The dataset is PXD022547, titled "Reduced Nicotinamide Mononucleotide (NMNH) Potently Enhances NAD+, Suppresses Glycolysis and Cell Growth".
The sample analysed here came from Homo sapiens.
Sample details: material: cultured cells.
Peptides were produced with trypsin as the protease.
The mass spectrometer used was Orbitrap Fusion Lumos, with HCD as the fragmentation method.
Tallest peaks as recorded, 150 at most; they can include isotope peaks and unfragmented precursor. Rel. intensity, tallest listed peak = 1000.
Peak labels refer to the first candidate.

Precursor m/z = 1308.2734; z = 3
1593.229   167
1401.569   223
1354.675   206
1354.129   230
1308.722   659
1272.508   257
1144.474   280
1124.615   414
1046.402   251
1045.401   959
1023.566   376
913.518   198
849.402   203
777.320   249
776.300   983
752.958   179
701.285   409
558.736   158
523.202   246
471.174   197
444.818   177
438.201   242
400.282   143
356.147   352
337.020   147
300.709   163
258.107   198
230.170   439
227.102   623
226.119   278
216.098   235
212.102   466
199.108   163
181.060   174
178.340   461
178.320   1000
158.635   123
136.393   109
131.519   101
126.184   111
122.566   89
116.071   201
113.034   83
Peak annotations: 116.071 y1, 776.300 b7, 1045.401 b10, 523.202 b10++, 1144.474 b11, 1401.569 b13, 701.285 b13++, 226.119 y2-H2O, 227.102 y2-NH3, 356.147 internal-PEE, 438.201 internal-PNPE, 471.174 internal-PEED, 913.518 internal-PEEVK(+229.16)T, 230.170 cleaved tag, 1046.402 b10 isotope
Possible peptides:
1. TGC(+57.02)ERGDGPDVQELGLPNPEEVK(+229.16)TPEEDEGQSQP - low, 60%
Precursor neutral mass: 3921.798 Da